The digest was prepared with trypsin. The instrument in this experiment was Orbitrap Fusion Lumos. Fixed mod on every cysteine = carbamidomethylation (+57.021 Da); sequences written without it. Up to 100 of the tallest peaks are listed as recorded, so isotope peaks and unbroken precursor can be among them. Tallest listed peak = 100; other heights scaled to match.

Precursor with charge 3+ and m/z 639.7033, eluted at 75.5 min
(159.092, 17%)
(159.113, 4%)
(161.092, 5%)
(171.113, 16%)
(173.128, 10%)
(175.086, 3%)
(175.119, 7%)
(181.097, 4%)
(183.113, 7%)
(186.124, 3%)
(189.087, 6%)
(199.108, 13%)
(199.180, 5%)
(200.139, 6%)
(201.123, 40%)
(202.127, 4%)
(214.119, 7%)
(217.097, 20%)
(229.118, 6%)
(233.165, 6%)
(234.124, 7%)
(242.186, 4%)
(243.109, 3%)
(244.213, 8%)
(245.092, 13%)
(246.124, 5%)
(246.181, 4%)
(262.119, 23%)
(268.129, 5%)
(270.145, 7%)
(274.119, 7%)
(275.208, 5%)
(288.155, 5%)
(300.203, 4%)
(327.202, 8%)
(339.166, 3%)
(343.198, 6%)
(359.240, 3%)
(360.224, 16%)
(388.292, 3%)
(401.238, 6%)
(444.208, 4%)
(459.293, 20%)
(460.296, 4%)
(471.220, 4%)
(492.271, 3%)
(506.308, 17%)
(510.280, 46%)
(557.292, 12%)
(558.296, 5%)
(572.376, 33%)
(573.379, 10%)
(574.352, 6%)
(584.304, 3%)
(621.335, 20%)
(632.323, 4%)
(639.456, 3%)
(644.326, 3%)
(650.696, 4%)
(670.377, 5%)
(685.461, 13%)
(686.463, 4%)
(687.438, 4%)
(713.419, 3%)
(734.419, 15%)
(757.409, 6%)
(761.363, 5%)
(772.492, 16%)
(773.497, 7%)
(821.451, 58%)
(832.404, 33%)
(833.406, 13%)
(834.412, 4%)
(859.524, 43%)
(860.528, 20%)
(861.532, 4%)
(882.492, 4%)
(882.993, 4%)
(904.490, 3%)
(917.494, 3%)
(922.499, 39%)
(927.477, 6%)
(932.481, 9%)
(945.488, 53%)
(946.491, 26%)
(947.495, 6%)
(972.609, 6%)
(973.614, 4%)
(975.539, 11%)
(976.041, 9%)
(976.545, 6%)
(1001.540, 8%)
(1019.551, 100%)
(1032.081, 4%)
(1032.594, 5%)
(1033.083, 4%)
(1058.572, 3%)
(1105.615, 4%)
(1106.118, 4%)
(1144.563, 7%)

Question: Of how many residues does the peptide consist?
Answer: It has 18 residues.

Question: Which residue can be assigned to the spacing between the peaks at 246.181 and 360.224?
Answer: Gap 114.043: asparagine (N), residue mass 114.043.

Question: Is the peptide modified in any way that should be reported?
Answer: Negative.

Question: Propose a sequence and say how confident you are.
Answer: TSSLKEDALISSIIVNVK, 99%

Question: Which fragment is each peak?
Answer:
161.092	a2+
189.087	b2+
246.181	y2+
270.145	int. SSL-H2O
288.155	int. SSL
327.202	int. IVN
343.198	y3-NH3+
360.224	y3+
401.238	int. LISS
444.208	int. KEDA
459.293	y4+
460.296	y4+ M+1
572.376	y5+
573.379	y5+ M+1
685.461	y6+
686.463	y6+ M+1
761.363	b7+
772.492	y7+
773.497	y7+ M+1
832.404	b8+
833.406	b8+ M+1
834.412	b8+ M+2
859.524	y8+
860.528	y8+ M+1
861.532	y8+ M+2
917.494	a9+
927.477	b9-H2O+
945.488	b9+
946.491	b9+ M+1
947.495	b9+ M+2
972.609	y9+
973.614	y9+ M+1
1058.572	b10+

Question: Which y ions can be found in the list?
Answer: y2, y3, y4, y5, y6, y7, y8 and y9.